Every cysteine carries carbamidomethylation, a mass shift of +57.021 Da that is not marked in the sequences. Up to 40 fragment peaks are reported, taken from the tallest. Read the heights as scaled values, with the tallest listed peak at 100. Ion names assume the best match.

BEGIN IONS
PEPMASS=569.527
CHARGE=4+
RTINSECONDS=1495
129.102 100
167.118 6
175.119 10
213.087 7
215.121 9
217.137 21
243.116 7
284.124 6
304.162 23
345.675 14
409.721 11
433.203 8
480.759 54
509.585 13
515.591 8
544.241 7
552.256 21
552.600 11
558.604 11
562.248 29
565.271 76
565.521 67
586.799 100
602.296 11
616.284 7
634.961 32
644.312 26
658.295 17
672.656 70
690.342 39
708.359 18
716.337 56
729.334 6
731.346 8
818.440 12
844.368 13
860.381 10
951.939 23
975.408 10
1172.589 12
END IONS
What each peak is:
mz,ion
175.119,y1 +R
304.162,y2 +E
433.203,y3 +E
562.248,y4 +E
690.342,y5 +K
345.675,y5++
818.440,y6 +K
409.721,y6++
480.759,y8++ +AA
1172.589,y10 +PD
586.799,y10++
644.312,y11++ +D
708.359,y12++ +K
515.591,y13+++ +E
558.604,y14+++ +E
951.939,y17++ +GGD
634.961,y17+++
672.656,y18+++ +L
716.337,y19+++ +M
602.296,b6
731.346,b7 +E
860.381,b8 +E
552.256,b10++ +KD
658.295,b12++ +PD
729.334,b14++ +AA
544.241,y4-H2O
243.116,b2-NH3
565.271,p-NH3++++
213.087,int(DP)
284.124,int(PDA)
565.521,p-NH3++++ iso1
Candidate sequences:
1. KMLGGDEEKDPDAAKKEEER 99%
Elemental formula: C93H155N27O37S
Share of listed intensity explained: 81%
Protein's organism: Homo sapiens
Neutral mass: 2274.079 Da
Residues whose order the peaks leave open: G4-D6, P11-D12

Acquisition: Sample origin: Homo sapiens. The fragments were produced by HCD.